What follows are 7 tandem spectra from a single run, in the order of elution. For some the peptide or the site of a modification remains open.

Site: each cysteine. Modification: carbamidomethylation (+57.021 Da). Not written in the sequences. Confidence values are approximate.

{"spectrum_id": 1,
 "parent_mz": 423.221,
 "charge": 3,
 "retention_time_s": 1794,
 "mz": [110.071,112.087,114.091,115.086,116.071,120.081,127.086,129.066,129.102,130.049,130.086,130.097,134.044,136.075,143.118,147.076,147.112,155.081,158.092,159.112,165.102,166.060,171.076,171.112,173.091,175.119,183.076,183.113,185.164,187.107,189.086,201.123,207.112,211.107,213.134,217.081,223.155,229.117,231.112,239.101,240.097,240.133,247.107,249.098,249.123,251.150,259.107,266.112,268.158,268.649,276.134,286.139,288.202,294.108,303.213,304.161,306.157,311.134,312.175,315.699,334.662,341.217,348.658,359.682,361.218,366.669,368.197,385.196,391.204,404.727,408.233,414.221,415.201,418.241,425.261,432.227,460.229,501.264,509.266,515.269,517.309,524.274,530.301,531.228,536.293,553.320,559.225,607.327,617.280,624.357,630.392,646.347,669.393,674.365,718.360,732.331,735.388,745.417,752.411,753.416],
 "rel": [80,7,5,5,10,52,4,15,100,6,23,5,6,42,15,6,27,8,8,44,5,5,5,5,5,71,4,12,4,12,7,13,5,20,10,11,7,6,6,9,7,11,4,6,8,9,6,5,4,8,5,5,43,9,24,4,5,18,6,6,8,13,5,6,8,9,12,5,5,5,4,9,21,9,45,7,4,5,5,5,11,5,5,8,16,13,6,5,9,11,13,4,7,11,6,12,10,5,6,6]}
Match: unknown

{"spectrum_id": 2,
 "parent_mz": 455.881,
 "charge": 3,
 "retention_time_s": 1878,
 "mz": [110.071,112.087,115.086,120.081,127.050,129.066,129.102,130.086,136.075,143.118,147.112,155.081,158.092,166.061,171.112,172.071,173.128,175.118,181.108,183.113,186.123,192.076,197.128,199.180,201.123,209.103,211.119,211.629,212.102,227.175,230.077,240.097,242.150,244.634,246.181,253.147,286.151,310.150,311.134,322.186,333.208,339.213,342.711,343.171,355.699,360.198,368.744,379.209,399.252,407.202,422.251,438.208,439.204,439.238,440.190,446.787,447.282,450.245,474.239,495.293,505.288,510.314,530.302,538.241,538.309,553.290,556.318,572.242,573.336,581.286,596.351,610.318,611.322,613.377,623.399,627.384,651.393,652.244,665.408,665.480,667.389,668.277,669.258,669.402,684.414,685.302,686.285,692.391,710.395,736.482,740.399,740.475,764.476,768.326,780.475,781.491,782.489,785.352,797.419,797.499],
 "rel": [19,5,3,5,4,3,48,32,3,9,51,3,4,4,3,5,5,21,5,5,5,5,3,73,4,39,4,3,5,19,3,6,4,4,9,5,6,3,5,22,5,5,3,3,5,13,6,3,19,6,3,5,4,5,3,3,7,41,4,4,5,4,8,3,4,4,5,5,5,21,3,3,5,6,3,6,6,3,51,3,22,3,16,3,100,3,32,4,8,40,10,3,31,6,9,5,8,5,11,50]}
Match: AHIQMVNDN[-17.0265]GQR (prob. 65%) or AHIQMVN[-17.0265]DNGQR (prob. 5%)
The site of the modification is ambiguous.
Identified fragments (first sequence): 175.118: y1 +R | 360.198: y3 +GQ | 572.242: y5 +DN[-17.0265] | 686.285: y6 +N | 785.352: y7 +V | 209.103: b2 +AH | 322.186: b3 +I | 450.245: b4 +Q | 581.286: b5 +M | 158.092: y1-NH3 | 286.151: y2-NH3 | 343.171: y3-NH3 | 439.204: y4-H2O | 440.190: y4-NH3 | 668.277: y6-H2O | 669.258: y6-NH3 | 768.326: y7-NH3 | 181.108: a2 | 422.251: a4 | 553.290: a5 | 379.209: int HIQ | 110.071: imm(H) | 112.087: imm(R-NH3)

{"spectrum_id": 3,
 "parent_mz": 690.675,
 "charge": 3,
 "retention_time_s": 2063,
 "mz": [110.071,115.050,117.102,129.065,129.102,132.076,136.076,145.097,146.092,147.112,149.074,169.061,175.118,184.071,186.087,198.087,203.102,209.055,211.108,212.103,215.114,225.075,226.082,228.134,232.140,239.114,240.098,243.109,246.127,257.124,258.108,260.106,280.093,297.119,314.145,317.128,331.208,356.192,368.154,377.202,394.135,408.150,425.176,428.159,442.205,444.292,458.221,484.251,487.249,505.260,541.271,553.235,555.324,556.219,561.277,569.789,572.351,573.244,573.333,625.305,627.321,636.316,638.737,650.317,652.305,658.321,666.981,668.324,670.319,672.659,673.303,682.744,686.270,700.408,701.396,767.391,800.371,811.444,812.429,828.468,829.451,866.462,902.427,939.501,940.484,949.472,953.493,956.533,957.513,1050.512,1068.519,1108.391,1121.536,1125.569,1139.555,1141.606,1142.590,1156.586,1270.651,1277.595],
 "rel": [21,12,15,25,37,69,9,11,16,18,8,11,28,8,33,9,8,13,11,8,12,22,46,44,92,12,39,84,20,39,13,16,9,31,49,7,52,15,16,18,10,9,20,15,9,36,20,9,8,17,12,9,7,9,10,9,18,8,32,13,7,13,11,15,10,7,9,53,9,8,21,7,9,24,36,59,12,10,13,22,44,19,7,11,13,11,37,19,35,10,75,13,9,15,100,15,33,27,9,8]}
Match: VQQQGQMQGQQQQ[+0.9840]QIVGR (prob. 50%) or VQQQGQMQGQQQQQ[+0.9840]IVGR (prob. 25%) or VQQQGQMQGQQQ[+0.9840]QQIVGR (prob. 20%)
The site of the modification is ambiguous.
From protein: BnaC01g19310D protein (BnaC01g19310D, A0A078GVU3)
Identified fragments (first sequence): 175.118: y1 +R | 232.140: y2 +G | 331.208: y3 +V | 444.292: y4 +I | 572.351: y5 +Q | 701.396: y6 +Q[+0.9840] | 829.451: y7 +Q | 957.513: y8 +Q | 1142.590: y10 +GQ | 1270.651: y11 +Q | 228.134: b2 +VQ | 356.192: b3 +Q | 484.251: b4 +Q | 541.271: b5 +G | 800.371: b7 +QM | 215.114: y2-NH3 | 555.324: y5-NH3 | 812.429: y7-NH3 | 940.484: y8-NH3 | 1125.569: y10-NH3 | 627.321: y11-NH3^2+ | 211.108: b2-NH3 | 652.305: b6-NH3 | 314.145: int QQG | 317.128: int GQM | 442.205: int QQQG

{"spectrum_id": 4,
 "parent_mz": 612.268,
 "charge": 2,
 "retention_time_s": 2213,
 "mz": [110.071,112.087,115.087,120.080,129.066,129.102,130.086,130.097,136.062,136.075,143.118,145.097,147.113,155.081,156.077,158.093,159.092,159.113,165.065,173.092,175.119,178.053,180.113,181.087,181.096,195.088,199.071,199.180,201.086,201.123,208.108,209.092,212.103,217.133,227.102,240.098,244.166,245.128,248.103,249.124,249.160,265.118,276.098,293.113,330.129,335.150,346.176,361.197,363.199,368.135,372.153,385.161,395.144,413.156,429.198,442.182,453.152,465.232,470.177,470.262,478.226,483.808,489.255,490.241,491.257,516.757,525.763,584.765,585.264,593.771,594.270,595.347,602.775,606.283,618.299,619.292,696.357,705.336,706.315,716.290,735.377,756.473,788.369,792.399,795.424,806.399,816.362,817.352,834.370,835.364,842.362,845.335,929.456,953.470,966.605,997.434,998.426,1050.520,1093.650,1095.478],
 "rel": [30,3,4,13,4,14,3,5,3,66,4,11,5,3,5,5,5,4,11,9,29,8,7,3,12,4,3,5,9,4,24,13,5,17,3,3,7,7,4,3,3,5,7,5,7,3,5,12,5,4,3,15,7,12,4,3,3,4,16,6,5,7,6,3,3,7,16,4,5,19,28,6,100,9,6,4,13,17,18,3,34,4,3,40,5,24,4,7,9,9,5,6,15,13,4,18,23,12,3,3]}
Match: QPYESEQ[+0.9840]WR (prob. 70%) or Q[+0.9840]PYESEQWR (prob. 25%)
The site of the modification is ambiguous.
Identified fragments (first sequence): 175.119: y1 +R | 361.197: y2 +W | 490.241: y3 +Q[+0.9840] | 619.292: y4 +E | 706.315: y5 +S | 835.364: y6 +E | 998.426: y7 +Y | 1095.478: y8 +P | 158.093: y1-NH3 | 817.352: y6-H2O | 208.108: b2-H2O | 209.092: b2-NH3 | 372.153: b3-NH3 | 716.290: b6-H2O | 845.335: b7-H2O | 112.087: imm(R-NH3) | 136.075: imm(Y) | 159.092: imm(W)

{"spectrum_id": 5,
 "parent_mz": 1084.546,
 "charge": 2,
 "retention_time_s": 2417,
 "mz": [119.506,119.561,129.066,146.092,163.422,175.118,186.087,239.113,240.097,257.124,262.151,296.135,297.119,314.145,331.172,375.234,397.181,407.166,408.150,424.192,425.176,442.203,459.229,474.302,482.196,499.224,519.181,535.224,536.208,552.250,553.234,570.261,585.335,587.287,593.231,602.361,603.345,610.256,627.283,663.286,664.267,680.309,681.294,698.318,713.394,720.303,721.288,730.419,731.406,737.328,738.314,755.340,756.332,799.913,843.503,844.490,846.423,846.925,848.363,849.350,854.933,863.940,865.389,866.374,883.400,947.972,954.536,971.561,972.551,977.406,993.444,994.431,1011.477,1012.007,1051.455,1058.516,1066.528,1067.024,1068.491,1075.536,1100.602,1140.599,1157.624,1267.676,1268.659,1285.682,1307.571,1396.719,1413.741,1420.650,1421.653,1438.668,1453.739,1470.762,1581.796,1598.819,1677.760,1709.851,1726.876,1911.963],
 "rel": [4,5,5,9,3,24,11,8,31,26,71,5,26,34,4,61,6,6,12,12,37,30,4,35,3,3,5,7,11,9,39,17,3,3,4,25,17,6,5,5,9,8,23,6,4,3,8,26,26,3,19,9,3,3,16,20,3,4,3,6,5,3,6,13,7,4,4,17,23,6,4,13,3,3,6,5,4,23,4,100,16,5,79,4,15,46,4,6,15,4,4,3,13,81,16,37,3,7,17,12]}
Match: QQGQQQGQQGQ[+0.9840]QLQQVISR (prob. 80%) or QQGQQQGQQGQQ[+0.9840]LQQVISR (prob. 20%)
The site of the modification is ambiguous.
Identified fragments (first sequence): 175.118: y1 +R | 262.151: y2 +S | 375.234: y3 +I | 474.302: y4 +V | 602.361: y5 +Q | 730.419: y6 +Q | 843.503: y7 +L | 971.561: y8 +Q | 1100.602: y9 +Q[+0.9840] | 1157.624: y10 +G | 1285.682: y11 +Q | 1413.741: y12 +Q | 1470.762: y13 +G | 1598.819: y14 +Q | 799.913: y14^2+ | 1726.876: y15 +Q | 863.940: y15^2+ | 1911.963: y17 +GQ | 257.124: b2 +QQ | 314.145: b3 +G | 442.203: b4 +Q | 570.261: b5 +Q | 698.318: b6 +Q | 755.340: b7 +G | 883.400: b8 +Q | 1438.668: b13 | 585.335: y5-NH3 | 713.394: y6-NH3 | 954.536: y8-NH3 | 1140.599: y10-NH3 | 1267.676: y11-H2O | 1268.659: y11-NH3 | 1396.719: y12-NH3 | 1453.739: y13-NH3 | 1581.796: y14-NH3 | 1709.851: y15-NH3 | 854.933: y15-H2O^2+ | 947.972: y17-NH3^2+ | 1012.007: y18-NH3^2+ | 239.113: b2-H2O | 240.097: b2-NH3 | 296.135: b3-H2O | 297.119: b3-NH3 | 424.192: b4-H2O | 425.176: b4-NH3 | 552.250: b5-H2O | 553.234: b5-NH3 | 680.309: b6-H2O | 681.294: b6-NH3 | 737.328: b7-H2O | 738.314: b7-NH3 | 865.389: b8-H2O | 866.374: b8-NH3 | 993.444: b9-H2O | 994.431: b9-NH3 | 1051.455: b10-NH3 | 1307.571: b12-H2O | 1420.650: b13-H2O | 1677.760: b15-NH3 | 1075.536: precursor-H2O^2+ | 186.087: int QG | 1421.653: b13-H2O isotope

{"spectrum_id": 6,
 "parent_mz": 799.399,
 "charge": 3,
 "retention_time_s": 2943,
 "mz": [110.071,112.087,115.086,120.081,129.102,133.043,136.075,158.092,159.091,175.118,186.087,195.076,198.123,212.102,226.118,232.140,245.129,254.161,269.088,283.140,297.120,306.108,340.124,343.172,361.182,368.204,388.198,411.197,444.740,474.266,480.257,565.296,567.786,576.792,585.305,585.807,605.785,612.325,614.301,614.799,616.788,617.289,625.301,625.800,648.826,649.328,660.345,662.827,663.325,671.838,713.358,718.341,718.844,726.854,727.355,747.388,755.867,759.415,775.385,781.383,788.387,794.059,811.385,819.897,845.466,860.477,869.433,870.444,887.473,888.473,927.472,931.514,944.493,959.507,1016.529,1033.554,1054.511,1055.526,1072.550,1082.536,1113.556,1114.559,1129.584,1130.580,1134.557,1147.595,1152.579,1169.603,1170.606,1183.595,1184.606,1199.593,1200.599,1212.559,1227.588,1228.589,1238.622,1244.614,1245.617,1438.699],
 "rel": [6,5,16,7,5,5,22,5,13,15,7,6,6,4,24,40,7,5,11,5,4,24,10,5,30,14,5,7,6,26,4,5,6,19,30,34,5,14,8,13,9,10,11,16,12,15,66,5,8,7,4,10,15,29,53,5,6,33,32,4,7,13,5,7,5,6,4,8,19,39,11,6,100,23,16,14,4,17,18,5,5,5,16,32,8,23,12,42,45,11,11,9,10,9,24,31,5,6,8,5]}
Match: NPRPFYLAGNN[-17.0265]PQGQVWIEGR (prob. 60%) or NPRPFYLAGN[-17.0265]NPQGQVWIEGR (prob. 10%)
The site of the modification is ambiguous.
Identified fragments (first sequence): 175.118: y1 +R | 232.140: y2 +G | 361.182: y3 +E | 474.266: y4 +I | 660.345: y5 +W | 759.415: y6 +V | 887.473: y7 +Q | 944.493: y8 +G | 1072.550: y9 +Q | 1169.603: y10 +P | 585.305: y10^2+ | 212.102: b2 +NP | 368.204: b3 +R | 612.325: b5 +PF | 775.385: b6 +Y | 388.198: b6^2+ | 888.473: b7 +L | 444.740: b7^2+ | 959.507: b8 +A | 480.257: b8^2+ | 1016.529: b9 +G | 1130.580: b10 +N | 1227.588: b11 +N[-17.0265] | 614.301: b11^2+ | 662.827: b12^2+ +P | 726.854: b13^2+ +Q | 158.092: y1-NH3 | 343.172: y3-H2O | 870.444: y7-NH3 | 927.472: y8-NH3 | 1055.526: y9-NH3 | 1152.579: y10-NH3 | 576.792: y10-NH3^2+ | 625.301: y11-NH3^2+ | 195.076: b2-NH3 | 1113.556: b10-NH3 | 605.785: b11-NH3^2+ | 718.341: b13-NH3^2+ | 747.388: a6 | 860.477: a7 | 931.514: a8 | 1199.593: a11 | 186.087: int QG | 198.123: int PQ-CO | 226.118: int PQ | 245.129: int PF | 254.161: int PR | 269.088: int GNN[-17.0265] | 283.140: int PQG | 340.124: int AGNN[-17.0265] | 411.197: int PQGQ | 649.328: int PFYLAG | 112.087: imm(R-NH3) | 120.081: imm(F) | 136.075: imm(Y) | 159.091: imm(W) | 585.807: y10^2+ isotope | 625.800: y11-NH3^2+ isotope | 663.325: b12^2+ isotope | 718.844: b13-NH3^2+ isotope | 1114.559: b10-NH3 isotope | 1170.606: y10 isotope | 1200.599: a11 isotope | 1228.589: b11 isotope

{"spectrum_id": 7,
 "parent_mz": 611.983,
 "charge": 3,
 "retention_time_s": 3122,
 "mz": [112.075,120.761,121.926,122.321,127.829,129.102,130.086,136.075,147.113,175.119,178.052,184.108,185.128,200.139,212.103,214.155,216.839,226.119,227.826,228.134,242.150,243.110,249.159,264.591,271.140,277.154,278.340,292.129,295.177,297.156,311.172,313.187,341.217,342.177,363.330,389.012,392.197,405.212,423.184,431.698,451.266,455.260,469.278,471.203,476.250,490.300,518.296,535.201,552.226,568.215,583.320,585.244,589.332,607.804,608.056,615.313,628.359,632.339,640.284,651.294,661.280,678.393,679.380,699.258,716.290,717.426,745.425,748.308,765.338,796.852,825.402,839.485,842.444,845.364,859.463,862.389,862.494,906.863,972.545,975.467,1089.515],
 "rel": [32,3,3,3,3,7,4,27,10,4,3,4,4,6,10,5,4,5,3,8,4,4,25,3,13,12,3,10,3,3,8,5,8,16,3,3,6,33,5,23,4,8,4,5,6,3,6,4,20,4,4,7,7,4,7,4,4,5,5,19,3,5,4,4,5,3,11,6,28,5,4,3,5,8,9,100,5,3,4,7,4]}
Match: IYQIAK[+27.9949]NLPNVCNMK (prob. 90%)
Monoisotopic mass: 1832.9277 Da; Matched intensity: 76%; Backbone bonds with an ion: 12 of 14
Identified fragments: 147.113: y1 +K | 392.197: y3 +NM | 552.226: y4 +C | 651.294: y5 +V | 765.338: y6 +N | 862.389: y7 +P | 431.698: y7^2+ | 975.467: y8 +L | 1089.515: y9 +N | 277.154: b2 +IY | 405.212: b3 +Q | 518.296: b4 +I | 589.332: b5 +A | 745.425: b6 +K[+27.9949] | 859.463: b7 +N | 972.545: b8 +L | 129.102: y1-H2O | 130.086: y1-NH3 | 535.201: y4-NH3 | 748.308: y6-NH3 | 845.364: y7-NH3 | 423.184: y7-NH3^2+ | 842.444: b7-NH3 | 583.320: b10-H2O^2+ | 249.159: a2 | 490.300: a4 | 717.426: a6 | 184.108: int PN-CO | 185.128: int IA | 200.139: int AK[+27.9949]-CO | 212.103: int PN | 214.155: int QI-CO | 228.134: int AK[+27.9949] | 242.150: int QI | 271.140: int K[+27.9949]N | 292.129: int YQ | 311.172: int PNV | 313.187: int QIA | 341.217: int IAK[+27.9949] | 342.177: int AK[+27.9949]N | 455.260: int IAK[+27.9949]N | 469.278: int QIAK[+27.9949] | 471.203: int PNVC | 476.250: int YQIA | 585.244: int PNVCN | 136.075: imm(Y)

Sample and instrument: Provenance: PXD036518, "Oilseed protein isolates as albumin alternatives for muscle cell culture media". Sample details: organism: Brassica napus; material: rapeseed protein isolate; extract: alkaline extraction, acid precipitation, soluble at pH 7.2, ultrafiltration 3 kDa. Enzyme: trypsin. Instrument: Orbitrap Exploris 480 (fragmentation by HCD).